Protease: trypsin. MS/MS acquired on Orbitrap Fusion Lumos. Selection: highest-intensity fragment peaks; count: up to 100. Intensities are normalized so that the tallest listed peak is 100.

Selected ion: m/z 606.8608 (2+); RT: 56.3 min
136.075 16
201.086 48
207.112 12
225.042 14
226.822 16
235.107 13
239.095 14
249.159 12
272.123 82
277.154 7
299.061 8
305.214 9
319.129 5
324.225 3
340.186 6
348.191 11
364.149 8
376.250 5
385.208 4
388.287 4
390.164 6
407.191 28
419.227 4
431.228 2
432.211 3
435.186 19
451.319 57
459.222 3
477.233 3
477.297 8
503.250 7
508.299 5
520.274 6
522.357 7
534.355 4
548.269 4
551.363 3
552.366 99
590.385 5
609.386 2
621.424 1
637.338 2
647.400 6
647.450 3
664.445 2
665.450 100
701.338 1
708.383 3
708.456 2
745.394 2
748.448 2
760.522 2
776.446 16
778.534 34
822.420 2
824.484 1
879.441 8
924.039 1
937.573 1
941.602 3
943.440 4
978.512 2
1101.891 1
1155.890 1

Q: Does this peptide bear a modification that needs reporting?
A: Yes. Modification entry: a TMTpro tag on K8.

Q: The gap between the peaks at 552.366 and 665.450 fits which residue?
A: The spacing comes out at 113.084. That corresponds to leucine or isoleucine (L/I), residue mass 113.084.

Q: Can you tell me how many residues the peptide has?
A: A total of 8 residues.

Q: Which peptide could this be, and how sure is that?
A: AEAYILTK(tmtpro) - 99%

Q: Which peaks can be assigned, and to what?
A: 136.075 = imm(Y) | 201.086 = b2+ | 207.112 = int(AY-CO) | 235.107 = int(AY) | 249.159 = int(YI-CO) | 272.123 = b3+ | 277.154 = int(YI) | 305.214 = tag ion | 348.191 = int(AYI) | 364.149 = int(EAY) | 407.191 = a4+ | 435.186 = b4+ | 451.319 = y1+ | 477.233 = int(EAYI) | 520.274 = a5+ | 534.355 = y2-H2O+ | 548.269 = b5+ | 552.366 = y2+ | 665.450 = y3+ | 760.522 = y4-H2O+ | 778.534 = y4+ | 941.602 = y5+

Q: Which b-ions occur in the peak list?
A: b2, b3, b4 and b5.

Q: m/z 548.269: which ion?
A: It is b5+ at m/z 548.269: the first 5 residues (AEAYI), charge 1+.